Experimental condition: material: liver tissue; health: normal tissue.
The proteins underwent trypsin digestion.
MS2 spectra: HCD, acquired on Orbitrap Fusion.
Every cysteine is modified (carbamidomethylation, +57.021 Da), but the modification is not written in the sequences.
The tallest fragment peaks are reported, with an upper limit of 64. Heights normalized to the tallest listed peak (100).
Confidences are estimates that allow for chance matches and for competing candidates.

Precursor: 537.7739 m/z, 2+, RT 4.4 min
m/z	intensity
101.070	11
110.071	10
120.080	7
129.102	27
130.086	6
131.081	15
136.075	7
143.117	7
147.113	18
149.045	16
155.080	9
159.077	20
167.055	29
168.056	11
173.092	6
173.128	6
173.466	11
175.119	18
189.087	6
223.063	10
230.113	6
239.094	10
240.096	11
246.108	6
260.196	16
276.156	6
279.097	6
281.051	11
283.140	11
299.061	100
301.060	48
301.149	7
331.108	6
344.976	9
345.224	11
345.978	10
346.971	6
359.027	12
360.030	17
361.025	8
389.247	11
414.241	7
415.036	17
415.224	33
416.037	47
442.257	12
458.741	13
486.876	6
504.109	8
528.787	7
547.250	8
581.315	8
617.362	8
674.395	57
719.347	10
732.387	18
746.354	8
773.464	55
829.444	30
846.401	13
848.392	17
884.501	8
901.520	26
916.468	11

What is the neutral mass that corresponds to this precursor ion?
In daltons, 1073.533, from (m/z − 1.00728) × 2.

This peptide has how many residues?
The peptide has 9 residues.

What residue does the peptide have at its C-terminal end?
Lysine, i.e. K.

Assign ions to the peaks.
y1 +K 147.113, y2 +K[GG] 389.247, y4 +DI 617.362, y5 +D 732.387, y6 +P 829.444, y6^2 415.224, y7 +S 916.468, y7^2 458.741, b2 +SA 159.077, b3 +S 246.108, y1-H2O 129.102, y1-NH3 130.086, a2 131.081

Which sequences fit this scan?
SASPDDIK[GG]K
Estimated confidence: almost certain, 99%

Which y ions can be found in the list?
y1, y2, y4, y5, y6 and y7.